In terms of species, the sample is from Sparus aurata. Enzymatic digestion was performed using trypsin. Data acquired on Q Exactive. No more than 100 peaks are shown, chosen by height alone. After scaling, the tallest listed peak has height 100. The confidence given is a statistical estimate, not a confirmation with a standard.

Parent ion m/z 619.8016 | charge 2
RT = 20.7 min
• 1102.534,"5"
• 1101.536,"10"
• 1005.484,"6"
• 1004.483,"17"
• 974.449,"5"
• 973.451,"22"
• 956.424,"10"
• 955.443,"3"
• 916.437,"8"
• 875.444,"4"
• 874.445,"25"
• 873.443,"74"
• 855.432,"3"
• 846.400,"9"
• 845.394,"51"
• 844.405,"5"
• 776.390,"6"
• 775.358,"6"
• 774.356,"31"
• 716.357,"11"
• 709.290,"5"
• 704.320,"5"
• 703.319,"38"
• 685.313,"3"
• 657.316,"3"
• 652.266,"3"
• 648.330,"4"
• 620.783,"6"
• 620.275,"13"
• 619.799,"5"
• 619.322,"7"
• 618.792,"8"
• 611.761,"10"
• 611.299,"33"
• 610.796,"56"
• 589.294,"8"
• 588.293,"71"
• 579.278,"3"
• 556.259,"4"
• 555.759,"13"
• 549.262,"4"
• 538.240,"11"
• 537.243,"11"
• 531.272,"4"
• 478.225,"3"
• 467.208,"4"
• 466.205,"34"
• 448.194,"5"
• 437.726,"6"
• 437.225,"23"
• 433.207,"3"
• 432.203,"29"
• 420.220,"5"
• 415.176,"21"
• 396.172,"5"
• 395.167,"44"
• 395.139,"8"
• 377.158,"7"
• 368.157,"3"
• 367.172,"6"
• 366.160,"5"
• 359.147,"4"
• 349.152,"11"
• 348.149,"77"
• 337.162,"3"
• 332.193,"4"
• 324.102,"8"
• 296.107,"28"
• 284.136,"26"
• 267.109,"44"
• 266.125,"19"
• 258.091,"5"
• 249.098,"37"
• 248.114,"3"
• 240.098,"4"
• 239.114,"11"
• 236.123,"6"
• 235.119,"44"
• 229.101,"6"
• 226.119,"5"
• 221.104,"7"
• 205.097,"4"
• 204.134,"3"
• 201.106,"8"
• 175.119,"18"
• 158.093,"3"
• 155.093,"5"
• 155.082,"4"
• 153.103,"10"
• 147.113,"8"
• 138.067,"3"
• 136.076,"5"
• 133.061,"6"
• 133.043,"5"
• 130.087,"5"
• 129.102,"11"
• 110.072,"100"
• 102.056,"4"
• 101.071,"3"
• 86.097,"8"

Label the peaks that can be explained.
{"175.119": "y1", "420.220": "y4", "549.262": "y5", "648.330": "y6", "776.390": "y8", "873.443": "y9", "437.225": "y9++", "1004.483": "y10", "1101.536": "y11", "235.119": "b2", "366.160": "b3", "158.093": "y1-NH3", "855.432": "y9-H2O", "348.149": "b3-H2O", "610.796": "p-H2O++", "619.799": "p++", "226.119": "internal-PGA", "102.056": "immonium E", "110.072": "immonium H", "236.123": "b2 isotope", "349.152": "b3-H2O isotope", "437.726": "y9++ isotope", "611.299": "p-H2O++ isotope", "874.445": "y9 isotope", "875.444": "y9 2nd isotope", "1005.484": "y10 isotope", "1102.534": "y11 isotope"}

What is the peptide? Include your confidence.
1. HPMPGAVESASR: 99%